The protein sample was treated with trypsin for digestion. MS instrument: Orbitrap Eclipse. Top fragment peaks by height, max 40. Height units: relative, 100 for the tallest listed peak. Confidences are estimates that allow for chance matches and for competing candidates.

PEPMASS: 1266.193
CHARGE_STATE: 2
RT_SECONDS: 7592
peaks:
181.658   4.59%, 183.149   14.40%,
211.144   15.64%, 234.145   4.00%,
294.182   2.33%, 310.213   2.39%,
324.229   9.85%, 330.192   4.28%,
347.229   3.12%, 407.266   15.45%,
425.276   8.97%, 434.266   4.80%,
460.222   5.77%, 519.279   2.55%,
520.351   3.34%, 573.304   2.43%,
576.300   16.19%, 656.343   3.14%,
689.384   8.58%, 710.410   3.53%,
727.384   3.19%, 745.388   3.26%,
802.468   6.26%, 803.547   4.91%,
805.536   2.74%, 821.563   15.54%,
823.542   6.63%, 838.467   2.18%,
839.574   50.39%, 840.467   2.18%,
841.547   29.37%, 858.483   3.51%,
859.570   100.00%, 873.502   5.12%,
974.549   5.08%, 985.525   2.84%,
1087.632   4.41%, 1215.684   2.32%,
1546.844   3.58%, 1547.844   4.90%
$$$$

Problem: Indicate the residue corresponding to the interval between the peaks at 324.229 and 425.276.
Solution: Peak-to-peak difference 101.047; matches threonine (T), residue mass 101.048.

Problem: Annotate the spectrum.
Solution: 576.300 (y6), 211.144 (b2), 407.266 (b4-H2O), 183.149 (a2), 324.229 (b3), 425.276 (b4), 689.384 (y7), 802.468 (y8), 460.222 (int. PAYQ), 873.502 (y9), 974.549 (y10), 1547.844 (y15 M+1), 1087.632 (y11), 234.145 (y2), 1546.844 (y15), 710.410 (b7), 520.351 (b5-H2O), 347.229 (y3), 519.279 (y5), 573.304 (int. PAYQL), 1215.684 (y12), 838.467 (b8)

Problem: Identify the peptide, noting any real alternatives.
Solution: PLLTIGDQFPAYQLTALIGGDLSK
Certainty: 99%

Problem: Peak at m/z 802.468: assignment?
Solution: The m/z 802.468 peak is y8, meaning the last 8 residues (LIGGDLSK), charge 1+.

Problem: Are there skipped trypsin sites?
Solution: Zero missed sites.

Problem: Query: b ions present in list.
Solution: b2, b3, b4, b7 and b8.